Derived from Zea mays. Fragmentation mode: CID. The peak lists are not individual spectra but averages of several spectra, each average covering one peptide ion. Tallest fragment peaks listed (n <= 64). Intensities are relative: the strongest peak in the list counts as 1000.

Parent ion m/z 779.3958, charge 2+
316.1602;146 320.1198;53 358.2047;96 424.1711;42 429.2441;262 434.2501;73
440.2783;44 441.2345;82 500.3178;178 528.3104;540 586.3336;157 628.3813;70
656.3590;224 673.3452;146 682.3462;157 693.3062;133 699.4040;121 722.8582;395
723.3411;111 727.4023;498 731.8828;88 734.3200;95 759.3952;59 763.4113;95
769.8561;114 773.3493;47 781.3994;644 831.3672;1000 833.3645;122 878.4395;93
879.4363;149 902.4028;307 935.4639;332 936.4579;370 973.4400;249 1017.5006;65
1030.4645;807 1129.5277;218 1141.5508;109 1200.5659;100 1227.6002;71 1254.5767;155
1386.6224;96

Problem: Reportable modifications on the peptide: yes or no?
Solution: Yes, the peptide has carbamidomethylation on C12.

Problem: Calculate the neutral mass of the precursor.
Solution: By the relation M = (m/z − 1.00728) × 2, M is 1556.777 Da.

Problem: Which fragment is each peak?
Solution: {"int. PFA": 316.1602, "b(3)": 358.2047, "b(4)": 429.2441, "a(5)": 500.3178, "b(5)": 528.3104, "a(7)": 628.3813, "b(7)": 656.3590, "a(8)": 699.4040, "b(8)": 727.4023, "y(7)": 734.3200, "y(8)": 831.3672, "y(9)": 902.4028, "y(10)": 973.4400, "y(11)": 1030.4645, "y(12)": 1129.5277, "y(13)": 1200.5659}

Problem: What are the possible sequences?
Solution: LPFAVGAAPAGC[Carbamidomethyl]DVGR
Confidence: 99%

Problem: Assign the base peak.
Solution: What appears at m/z 831.3672 is y(8), namely the last 8 residues (PAGCDVGR), charge 1+.

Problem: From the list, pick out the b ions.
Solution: b3, b4, b5, b7 and b8.